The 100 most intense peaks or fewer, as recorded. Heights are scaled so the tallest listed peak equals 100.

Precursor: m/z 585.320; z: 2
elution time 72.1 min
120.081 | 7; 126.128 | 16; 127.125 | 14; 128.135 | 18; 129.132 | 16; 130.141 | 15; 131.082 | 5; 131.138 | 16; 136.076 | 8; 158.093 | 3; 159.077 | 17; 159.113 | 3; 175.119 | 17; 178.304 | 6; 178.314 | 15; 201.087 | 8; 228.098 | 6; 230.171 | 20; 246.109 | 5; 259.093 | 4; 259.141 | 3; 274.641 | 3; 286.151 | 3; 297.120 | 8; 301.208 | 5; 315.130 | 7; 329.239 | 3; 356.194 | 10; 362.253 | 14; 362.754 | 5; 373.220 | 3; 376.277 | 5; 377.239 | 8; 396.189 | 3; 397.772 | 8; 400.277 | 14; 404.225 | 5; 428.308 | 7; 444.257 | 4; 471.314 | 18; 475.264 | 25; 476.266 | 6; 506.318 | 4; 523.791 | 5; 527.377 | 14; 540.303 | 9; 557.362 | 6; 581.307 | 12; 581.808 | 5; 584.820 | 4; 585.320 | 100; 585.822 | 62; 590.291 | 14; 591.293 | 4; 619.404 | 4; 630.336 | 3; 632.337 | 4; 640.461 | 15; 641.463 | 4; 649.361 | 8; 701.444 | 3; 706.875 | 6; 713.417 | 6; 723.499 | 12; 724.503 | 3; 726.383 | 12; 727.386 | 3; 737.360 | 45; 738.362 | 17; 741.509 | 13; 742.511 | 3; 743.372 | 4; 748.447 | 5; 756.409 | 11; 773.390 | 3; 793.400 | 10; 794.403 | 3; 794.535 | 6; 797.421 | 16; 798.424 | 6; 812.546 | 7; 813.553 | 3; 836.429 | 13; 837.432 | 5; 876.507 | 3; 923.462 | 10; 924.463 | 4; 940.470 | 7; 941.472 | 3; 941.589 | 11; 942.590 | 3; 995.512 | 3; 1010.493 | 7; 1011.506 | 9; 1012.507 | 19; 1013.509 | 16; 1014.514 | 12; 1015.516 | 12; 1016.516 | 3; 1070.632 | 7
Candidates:
* [TMT6plex]-FYWAPTR | high, 99%
Formula: C55[13C]4H81N12[15N]O12
Calculated monoisotopic mass: 1168.6232 Da
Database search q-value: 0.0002
Interpreted peaks:
120.081  F immonium
126.128  reporter
127.125  reporter
128.135  reporter
129.132  reporter
130.141  reporter
131.138  reporter
136.076  Y immonium
158.093  y1-NH3
175.119  y1
230.171  whole tag
259.141  y2-NH3
356.194  y3-NH3
373.220  y3
377.239  b1
444.257  y4
540.303  b2
585.320  parent++
585.822  parent++ isotope
630.336  y5
726.383  b3
727.386  b3 isotope
793.400  y6
794.403  y6 isotope
797.421  b4
798.424  b4 isotope
995.512  b6

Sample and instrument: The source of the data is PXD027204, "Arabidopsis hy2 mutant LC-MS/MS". The sample was taken from Arabidopsis thaliana. Recorded for this sample: strain: Col-4; material: seedlings; genotype: wild type; medium: half-strength Murashige and Skoog, 1% sucrose, agar; fraction: 5. Cleavage enzyme: trypsin. Recorded with HCD fragmentation (instrument: Orbitrap Fusion Lumos).